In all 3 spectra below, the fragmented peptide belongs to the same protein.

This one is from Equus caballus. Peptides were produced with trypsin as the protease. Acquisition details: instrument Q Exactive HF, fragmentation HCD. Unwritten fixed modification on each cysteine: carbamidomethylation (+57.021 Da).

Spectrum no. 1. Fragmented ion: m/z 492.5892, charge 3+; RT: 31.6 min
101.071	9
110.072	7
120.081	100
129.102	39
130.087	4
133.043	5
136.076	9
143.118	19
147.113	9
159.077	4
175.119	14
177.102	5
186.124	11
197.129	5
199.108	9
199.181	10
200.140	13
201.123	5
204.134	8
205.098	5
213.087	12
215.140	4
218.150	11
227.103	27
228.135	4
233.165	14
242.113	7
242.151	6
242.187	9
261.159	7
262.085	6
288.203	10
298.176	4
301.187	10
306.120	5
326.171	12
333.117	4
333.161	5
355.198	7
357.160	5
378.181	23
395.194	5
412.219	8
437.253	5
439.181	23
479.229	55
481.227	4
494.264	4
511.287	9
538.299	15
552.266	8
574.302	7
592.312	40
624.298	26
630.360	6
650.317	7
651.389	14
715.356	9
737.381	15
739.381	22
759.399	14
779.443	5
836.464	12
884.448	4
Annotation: 147.11 y1, 218.15 y2, 378.18 y3, 479.23 y4, 592.31 y5, 739.38 y6, 186.12 b2, 412.22 b4, 624.30 b6, 737.38 b7, 884.45 b8, 129.10 y1-H2O, 130.09 y1-NH3, 200.14 y2-H2O, 201.12 y2-NH3, 574.30 y5-H2O, 395.19 b4-NH3, 197.13 int. LT-H2O, 199.11 int. PE-CO, 213.09 int. PD, 215.14 int. LT, 227.10 int. PE, 233.17 int. IF-CO, 261.16 int. IF, 262.09 int. TC, 326.17 int. PDI, 355.20 int. KPE, 439.18 int. PEPD, 552.27 int. PEPDI, 120.08 immonium F, 133.04 immonium C(cam)
Candidates, best first:
1. GKPEPDIFLTCAK - very high, 99%

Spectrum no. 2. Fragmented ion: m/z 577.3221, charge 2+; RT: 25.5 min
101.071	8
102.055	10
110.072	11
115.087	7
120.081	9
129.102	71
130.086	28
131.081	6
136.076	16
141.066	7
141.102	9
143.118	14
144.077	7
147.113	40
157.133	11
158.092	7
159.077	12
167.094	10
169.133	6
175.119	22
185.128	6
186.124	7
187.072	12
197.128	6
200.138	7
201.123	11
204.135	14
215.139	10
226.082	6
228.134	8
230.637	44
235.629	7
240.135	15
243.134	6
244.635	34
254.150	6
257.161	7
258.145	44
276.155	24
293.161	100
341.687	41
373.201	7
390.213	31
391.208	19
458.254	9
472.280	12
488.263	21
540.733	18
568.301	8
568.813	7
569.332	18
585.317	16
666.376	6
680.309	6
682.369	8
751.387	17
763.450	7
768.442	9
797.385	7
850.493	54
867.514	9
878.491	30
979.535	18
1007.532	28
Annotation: 147.11 y1, 276.16 y2, 472.28 y4, 569.33 y5, 666.38 y6, 391.21 b3, 488.26 b4, 585.32 b5, 293.16 b5++, 682.37 b6, 341.69 b6++, 390.21 b7++, 878.49 b8, 1007.53 b9, 129.10 y1-H2O, 130.09 y1-NH3, 258.15 y2-H2O, 979.54 y9-H2O, 373.20 b3-H2O, 850.49 a8, 568.81 prec-NH3++, 169.13 int. PV-CO, 197.13 int. PV, 102.06 immonium E, 120.08 immonium F
Candidates, best first:
1. RFSPPPPVEK - very high, 99%

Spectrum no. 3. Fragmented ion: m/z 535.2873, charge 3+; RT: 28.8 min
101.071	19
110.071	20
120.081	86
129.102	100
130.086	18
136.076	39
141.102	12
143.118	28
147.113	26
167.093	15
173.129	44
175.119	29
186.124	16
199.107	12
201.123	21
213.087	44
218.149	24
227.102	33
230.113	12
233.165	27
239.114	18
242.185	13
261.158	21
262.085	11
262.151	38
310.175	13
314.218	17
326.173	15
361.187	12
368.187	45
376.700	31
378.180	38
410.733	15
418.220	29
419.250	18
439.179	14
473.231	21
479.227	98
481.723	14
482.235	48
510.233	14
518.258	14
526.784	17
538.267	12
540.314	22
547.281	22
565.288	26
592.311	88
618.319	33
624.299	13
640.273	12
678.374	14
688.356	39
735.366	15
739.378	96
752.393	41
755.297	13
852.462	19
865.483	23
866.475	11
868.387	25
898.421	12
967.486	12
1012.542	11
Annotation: 147.11 y1, 218.15 y2, 378.18 y3, 479.23 y4, 592.31 y5, 739.38 y6, 852.46 y7, 967.49 y8, 186.12 b2, 314.22 b3, 540.31 b5, 752.39 b7, 376.70 b7++, 865.48 b8, 1012.54 b9, 129.10 y1-H2O, 130.09 y1-NH3, 201.12 y2-NH3, 361.19 y6-H2O++, 418.22 y7-NH3++, 262.15 b5-NH3++, 735.37 b7-NH3, 368.19 b7-NH3++, 199.11 int. PE-CO, 213.09 int. PD, 227.10 int. PE, 233.17 int. IF-CO, 261.16 int. IF, 262.09 int. TC, 326.17 int. PDI, 439.18 int. PEPD, 120.08 immonium F
Candidates, best first:
1. KGKPEPDIFLTCAK - very high, 99%

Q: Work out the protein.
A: Pseudouridine 5'-phosphatase (PUDP, F6Q1R8).

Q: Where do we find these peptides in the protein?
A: KGKPEPDIFLTCAK (150-163), GKPEPDIFLTCAK (151-163), RFSPPPPVEK (164-173).

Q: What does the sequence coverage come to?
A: 10% (24 of 239 residues).